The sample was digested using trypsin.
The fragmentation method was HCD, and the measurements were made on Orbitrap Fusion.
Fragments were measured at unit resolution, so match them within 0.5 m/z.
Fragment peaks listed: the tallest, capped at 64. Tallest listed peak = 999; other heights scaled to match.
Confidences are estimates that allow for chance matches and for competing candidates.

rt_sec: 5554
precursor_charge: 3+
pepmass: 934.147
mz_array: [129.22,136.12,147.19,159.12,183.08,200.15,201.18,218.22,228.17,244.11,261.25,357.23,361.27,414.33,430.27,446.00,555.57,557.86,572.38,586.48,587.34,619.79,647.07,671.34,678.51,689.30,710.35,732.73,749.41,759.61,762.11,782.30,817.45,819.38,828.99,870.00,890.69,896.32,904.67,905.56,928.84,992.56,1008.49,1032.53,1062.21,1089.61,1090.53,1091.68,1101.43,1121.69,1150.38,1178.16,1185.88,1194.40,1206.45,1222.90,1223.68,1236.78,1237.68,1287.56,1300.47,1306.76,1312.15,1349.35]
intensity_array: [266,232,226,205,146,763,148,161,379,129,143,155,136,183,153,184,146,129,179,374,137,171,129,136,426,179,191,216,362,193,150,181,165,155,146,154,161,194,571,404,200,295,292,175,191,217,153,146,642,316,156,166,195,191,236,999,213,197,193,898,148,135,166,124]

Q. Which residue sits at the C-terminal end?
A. Lysine, written K.

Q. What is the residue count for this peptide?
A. It has 23 residues.

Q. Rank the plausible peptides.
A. NLEGWWYIRYLGKEGWAPASYLK
Assignment confidence: very high

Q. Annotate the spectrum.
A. y1 (147.19) | y6 (678.51) | y7 (749.41) | y9 (992.56) | y10 (1121.69) | y12 (1306.76) | y13^2+ (710.35) | y15^2+ (870.00) | y17^2+ (1008.49) | y18^2+ (1101.43) | y19^2+ (1194.40) | y20^2+ (1222.90) | y21^2+ (1287.56) | b2 (228.17) | b3 (357.23) | b4 (414.33) | b14^2+ (904.67) | b17^2+ (1062.21) | y1-H2O (129.22) | a2 (200.15) | imm(Y) (136.12) | imm(W) (159.12)

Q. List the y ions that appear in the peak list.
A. y1, y6, y7, y9, y10, y12, y13, y15, y17, y18, y19, y20 and y21.

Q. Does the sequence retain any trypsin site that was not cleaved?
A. The enzyme failed to cut after R9 and K13, giving a count of 2.